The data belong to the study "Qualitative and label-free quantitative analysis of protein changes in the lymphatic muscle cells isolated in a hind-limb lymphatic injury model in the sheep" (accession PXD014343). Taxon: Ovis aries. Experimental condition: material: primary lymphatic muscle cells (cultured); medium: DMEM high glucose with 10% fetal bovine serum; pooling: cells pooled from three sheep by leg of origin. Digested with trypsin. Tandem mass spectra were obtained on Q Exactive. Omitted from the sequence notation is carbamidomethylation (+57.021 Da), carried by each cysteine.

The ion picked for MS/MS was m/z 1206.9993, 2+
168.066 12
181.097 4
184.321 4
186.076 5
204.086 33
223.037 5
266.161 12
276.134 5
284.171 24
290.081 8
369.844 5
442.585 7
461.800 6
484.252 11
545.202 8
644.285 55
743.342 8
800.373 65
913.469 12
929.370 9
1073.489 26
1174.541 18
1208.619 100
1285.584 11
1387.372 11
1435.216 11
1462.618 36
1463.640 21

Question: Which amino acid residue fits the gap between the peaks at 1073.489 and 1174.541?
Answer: The peaks are 101.052 apart, matching threonine (T) with residue mass 101.048.

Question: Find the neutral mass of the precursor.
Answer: The calculation (m/z − 1.00728) × 2 returns 2411.984 Da.

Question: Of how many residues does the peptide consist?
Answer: A total of 20 residues.

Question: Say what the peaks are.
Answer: 266.161 [y2-H2O], 276.134 [b2], 284.171 [y2], 290.081 [internal CE], 484.252 [y4], 644.285 [y5], 743.342 [y6], 800.373 [y7], 913.469 [y8], 1073.489 [y9], 1174.541 [y10], 1285.584 [y11-NH3], 1462.618 [y12]

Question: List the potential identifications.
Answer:
1. FQGPTCEMCQTCLGVCAEHK (confident)

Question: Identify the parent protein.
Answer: Integrin beta-1 (ITGB1, B0FYY4), residues 625 to 644; it is shared, with other genes numbering 1.

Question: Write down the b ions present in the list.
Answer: b2.

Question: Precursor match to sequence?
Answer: The error is +2.1 ppm, given a calculated m/z of 1206.9967.